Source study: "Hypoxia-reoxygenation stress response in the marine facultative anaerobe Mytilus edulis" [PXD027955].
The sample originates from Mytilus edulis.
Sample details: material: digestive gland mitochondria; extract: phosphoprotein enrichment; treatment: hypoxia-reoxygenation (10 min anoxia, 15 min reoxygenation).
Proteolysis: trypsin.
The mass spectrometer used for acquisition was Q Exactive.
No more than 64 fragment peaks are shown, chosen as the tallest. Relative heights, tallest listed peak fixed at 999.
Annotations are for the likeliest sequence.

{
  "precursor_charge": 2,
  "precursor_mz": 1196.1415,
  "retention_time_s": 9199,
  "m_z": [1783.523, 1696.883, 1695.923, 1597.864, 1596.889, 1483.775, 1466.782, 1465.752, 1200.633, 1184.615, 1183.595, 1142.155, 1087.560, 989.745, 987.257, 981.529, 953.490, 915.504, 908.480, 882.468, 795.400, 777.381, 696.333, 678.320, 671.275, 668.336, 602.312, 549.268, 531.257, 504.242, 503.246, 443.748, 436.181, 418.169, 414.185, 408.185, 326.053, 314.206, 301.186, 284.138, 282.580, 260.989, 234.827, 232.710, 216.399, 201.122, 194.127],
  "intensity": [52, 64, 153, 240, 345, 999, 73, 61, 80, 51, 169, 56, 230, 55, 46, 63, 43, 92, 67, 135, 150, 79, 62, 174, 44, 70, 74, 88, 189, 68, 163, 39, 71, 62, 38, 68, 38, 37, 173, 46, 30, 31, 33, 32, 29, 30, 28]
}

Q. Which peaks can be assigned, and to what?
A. 301.19 -> y3; 503.25 -> y5; 602.31 -> y6; 915.50 -> y9; 1087.56 -> y11; 1200.63 -> y12; 1483.78 -> y14; 1695.92 -> y16; 436.18 -> b5; 549.27 -> b6; 696.33 -> b7; 795.40 -> b8; 908.48 -> b9; 1465.75 -> y14-H2O; 418.17 -> b5-H2O; 531.26 -> b6-H2O; 678.32 -> b7-H2O; 408.19 -> a5; 668.34 -> a7; 201.12 -> int SL; 284.14 -> int PW; 314.21 -> int SLL

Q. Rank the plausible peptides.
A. SGAGYLFVLPWLGDSLLVSDGPK, fairly confident, 90%

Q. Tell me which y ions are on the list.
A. y3, y5, y6, y9, y11, y12, y14 and y16.